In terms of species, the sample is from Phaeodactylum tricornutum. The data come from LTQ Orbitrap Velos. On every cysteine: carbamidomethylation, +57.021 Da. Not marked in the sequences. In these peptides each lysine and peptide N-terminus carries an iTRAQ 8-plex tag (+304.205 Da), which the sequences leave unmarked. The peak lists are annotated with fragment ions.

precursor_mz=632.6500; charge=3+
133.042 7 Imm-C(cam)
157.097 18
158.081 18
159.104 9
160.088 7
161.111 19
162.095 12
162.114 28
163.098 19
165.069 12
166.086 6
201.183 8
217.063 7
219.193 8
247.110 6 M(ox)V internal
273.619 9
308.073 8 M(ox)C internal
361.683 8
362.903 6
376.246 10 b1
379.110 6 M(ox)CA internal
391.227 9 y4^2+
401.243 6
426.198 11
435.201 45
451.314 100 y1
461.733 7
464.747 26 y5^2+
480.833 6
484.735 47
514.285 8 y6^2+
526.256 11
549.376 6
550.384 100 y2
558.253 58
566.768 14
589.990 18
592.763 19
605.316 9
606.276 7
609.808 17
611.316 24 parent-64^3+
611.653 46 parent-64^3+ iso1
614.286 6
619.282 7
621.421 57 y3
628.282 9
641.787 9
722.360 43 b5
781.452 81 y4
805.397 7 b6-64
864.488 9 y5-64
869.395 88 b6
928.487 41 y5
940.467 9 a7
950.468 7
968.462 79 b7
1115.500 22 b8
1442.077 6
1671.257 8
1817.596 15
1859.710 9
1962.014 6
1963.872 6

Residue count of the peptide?
The peptide has 12 residues.

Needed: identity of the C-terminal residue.
K, that is, lysine.

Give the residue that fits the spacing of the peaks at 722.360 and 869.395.
Between the peaks lies a gap of 147.035, matching methionine (M) with oxidation, for which the residue mass is 147.035.

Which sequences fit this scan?
  ASSGDM(ox)VM(ox)CAVK (very strong)

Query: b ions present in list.
b1, b5, b6, b7 and b8.